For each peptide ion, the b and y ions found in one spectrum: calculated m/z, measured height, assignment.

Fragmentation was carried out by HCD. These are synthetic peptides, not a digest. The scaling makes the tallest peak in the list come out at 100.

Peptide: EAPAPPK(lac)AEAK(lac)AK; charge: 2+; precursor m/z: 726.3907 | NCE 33
    (147.113 : 5) y1
    (201.087 : 4) b2
    (218.150 : 2) y2
    (298.140 : 6) b3
    (369.177 : 3) b4
    (489.303 : 3) y4
    (493.779 : 10) y8^2
    (542.306 : 100) y9^2
    (577.824 : 2) y10^2
    (618.346 : 1) y5
    (626.351 : 3) y11^2
    (661.869 : 1) y12^2
    (689.383 : 3) y6
    (889.499 : 2) y7
    (986.552 : 10) y8
    (1083.604 : 30) y9
    (1154.642 : 3) y10
    (1251.694 : 2) y11

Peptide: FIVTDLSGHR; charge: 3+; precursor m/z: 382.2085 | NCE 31
    (175.119 : 28) y1
    (185.103 : 7) y3^2
    (228.619 : 5) y4^2
    (261.160 : 100) b2
    (312.178 : 26) y2
    (342.675 : 12) y6^2
    (360.228 : 1) b3
    (369.199 : 15) y3
    (393.199 : 36) y7^2
    (442.733 : 25) y8^2
    (456.231 : 41) y4
    (461.276 : 4) b4
    (569.315 : 23) y5
    (684.342 : 47) y6
    (785.390 : 40) y7

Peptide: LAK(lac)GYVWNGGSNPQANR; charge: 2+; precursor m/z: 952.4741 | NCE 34
    (175.119 : 24) y1
    (185.128 : 9) b2
    (360.199 : 10) y3
    (385.245 : 18) b3
    (422.207 : 5) y8^2
    (442.266 : 7) b4
    (585.310 : 29) y5
    (605.329 : 7) b5
    (699.353 : 12) y6
    (786.385 : 5) y7
    (843.407 : 16) y8
    (890.477 : 5) b7
    (900.428 : 46) y9
    (1014.471 : 45) y10
    (1200.550 : 100) y11
    (1299.619 : 45) y12
    (1462.682 : 12) y13
    (1519.704 : 37) y14

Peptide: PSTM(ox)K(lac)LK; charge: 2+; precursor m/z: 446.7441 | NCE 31
    (147.113 : 44) y1
    (185.092 : 47) b2
    (260.197 : 8) y2
    (286.140 : 5) b3
    (304.178 : 3) y4^2
    (317.149 : 8) b5^2
    (354.702 : 2) y5^2
    (398.218 : 3) y6^2
    (433.175 : 6) b4
    (460.313 : 18) y3
    (607.348 : 14) y4
    (633.291 : 17) b5
    (708.396 : 47) y5
    (746.375 : 4) b6
    (795.428 : 100) y6

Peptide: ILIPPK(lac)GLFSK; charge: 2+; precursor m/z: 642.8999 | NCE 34
    (147.113 : 12) y1
    (227.175 : 67) b2
    (234.145 : 5) y2
    (381.213 : 5) y3
    (424.747 : 9) y7^2
    (473.274 : 74) y8^2
    (848.488 : 22) y7
    (945.540 : 100) y8
    (1058.625 : 5) y9

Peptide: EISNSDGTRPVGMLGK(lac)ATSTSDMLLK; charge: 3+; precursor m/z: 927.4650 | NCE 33
    (147.113 : 52) y1
    (187.144 : 14) y3^2
    (243.134 : 27) b2
    (260.197 : 24) y2
    (330.166 : 24) b3
    (373.281 : 13) y3
    (504.321 : 20) y4
    (633.834 : 15) y11^2
    (706.380 : 26) y6
    (894.460 : 54) y8
    (960.438 : 16) b9
    (995.508 : 100) y9
    (1066.545 : 74) y10
    (1068.064 : 27) y20^2
    (1169.093 : 22) y22^2
    (1226.115 : 33) y23^2
    (1261.099 : 23) b24^2
    (1266.661 : 39) y11
    (1269.630 : 51) y24^2
    (1323.682 : 36) y12
    (1514.727 : 34) b15